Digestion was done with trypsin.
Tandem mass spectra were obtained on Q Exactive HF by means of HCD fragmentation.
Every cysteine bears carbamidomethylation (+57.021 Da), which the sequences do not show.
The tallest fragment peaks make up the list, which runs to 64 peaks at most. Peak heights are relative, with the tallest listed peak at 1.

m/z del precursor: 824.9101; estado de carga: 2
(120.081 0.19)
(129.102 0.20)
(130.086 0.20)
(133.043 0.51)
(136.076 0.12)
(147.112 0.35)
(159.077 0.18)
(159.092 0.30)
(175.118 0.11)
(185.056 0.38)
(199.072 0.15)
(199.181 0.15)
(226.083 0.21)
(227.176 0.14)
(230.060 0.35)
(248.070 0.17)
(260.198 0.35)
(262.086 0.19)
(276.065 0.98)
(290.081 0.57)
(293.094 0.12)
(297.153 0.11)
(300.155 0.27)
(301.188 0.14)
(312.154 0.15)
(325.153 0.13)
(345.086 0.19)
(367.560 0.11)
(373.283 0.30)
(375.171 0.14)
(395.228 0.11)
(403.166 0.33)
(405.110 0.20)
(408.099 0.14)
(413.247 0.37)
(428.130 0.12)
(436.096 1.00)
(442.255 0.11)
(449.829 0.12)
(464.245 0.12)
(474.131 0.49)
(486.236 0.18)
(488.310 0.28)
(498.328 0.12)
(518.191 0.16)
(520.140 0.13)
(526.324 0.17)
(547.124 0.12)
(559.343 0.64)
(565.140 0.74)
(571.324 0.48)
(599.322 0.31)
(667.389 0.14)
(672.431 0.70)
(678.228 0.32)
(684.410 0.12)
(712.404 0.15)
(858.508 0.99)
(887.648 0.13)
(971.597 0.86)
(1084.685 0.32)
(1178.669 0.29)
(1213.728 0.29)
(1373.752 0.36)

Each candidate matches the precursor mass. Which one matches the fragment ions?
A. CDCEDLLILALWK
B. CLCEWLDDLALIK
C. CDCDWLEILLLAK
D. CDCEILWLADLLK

D - CDCEILWLADLLK. b and y ions matched in the spectrum: 7 for A, 4 for B, 5 for C and 15 for D.

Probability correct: 99%
Peaks accounted for:
y1-H2O 129.102
y1-NH3 130.086
a1 133.043
y1 147.112
immonium W 159.092
IL-CO internal 199.181
IL internal 227.176
a2 248.070
y2 260.198
CE-CO internal 262.086
b2 276.065
CE internal 290.081
LAD internal 300.155
y3 373.283
CEI internal 403.166
DCE internal 405.110
a3 408.099
b3 436.096
WLAD internal 486.236
y4 488.310
DCEI internal 518.191
b4-H2O 547.124
y5 559.343
b4 565.140
y6 672.431
b5 678.228
y7 858.508
y8 971.597
y9 1084.685
y10 1213.728
y11 1373.752